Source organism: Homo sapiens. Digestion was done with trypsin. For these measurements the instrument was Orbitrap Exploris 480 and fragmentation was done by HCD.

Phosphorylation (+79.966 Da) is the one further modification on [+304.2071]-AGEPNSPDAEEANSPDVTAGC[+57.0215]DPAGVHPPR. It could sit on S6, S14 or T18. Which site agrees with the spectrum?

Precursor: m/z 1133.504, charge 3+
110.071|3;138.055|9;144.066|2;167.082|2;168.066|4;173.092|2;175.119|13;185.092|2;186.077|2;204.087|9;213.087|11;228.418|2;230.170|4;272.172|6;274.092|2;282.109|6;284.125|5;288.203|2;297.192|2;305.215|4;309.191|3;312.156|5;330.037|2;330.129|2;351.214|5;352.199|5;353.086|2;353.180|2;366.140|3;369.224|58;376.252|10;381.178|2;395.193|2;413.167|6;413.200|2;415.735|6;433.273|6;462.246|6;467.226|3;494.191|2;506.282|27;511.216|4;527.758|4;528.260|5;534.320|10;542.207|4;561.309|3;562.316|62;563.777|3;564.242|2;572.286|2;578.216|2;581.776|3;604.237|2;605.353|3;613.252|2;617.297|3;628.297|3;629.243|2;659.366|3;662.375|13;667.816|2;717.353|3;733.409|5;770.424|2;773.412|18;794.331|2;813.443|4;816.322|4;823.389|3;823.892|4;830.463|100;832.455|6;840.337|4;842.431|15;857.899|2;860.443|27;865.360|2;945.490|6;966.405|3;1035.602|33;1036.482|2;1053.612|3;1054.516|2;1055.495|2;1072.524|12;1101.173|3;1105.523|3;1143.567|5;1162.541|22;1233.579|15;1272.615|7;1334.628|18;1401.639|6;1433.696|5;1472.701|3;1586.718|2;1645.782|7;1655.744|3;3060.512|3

Assigned site S14: [+304.2071]-AGEPNSPDAEEANS[+79.9663]PDVTAGC[+57.0215]DPAGVHPPR. The ion evidence from y13 at 1334.628, y14 at 1433.696 and y16 at 1645.782 matches a modified S14 and not a modification on T18. The evidence from b6 at 860.443, b8 at 1072.524 and b10 at 1272.615 fits S14 and not S6.

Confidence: confident, 99%
Peak annotations:
y1: 175.12
y2: 272.17
y3: 369.22
y4: 506.28
y5: 605.35
y6: 662.38
y7: 733.41
y8: 830.46
y8++: 415.74
y9: 945.49
y10: 1105.52
y11: 1162.54
y11++: 581.78
y12: 1233.58
y12++: 617.30
y13: 1334.63
y13++: 667.82
y14: 1433.70
y14++: 717.35
y16: 1645.78
y16++: 823.39
b1: 376.25
b2: 433.27
b3: 562.32
b4: 659.37
b5: 773.41
b6: 860.44
b8: 1072.52
b9: 1143.57
b10: 1272.62
b11: 1401.64
b13: 1586.72
y3-H2O: 351.21
y3-NH3: 352.20
y8-NH3: 813.44
y17-H3PO4++: 857.90
b6-H2O: 842.43
b8-H2O: 1054.52
b8-NH3: 1055.50
b14-H3PO4: 1655.74
a3: 534.32
internal SP-H2O: 167.08
internal TA: 173.09
internal SP: 185.09
internal PD: 213.09
internal GEP: 284.13
internal PDV: 312.16
internal AEE: 330.13
internal ANS[+79.9663]: 353.09
internal PDAE: 413.17
internal PAGVH: 462.25
internal PNSPD: 511.22
internal PDAEE: 542.21
immonium H: 110.07
whole tag: 305.22
y16++ isotope: 823.89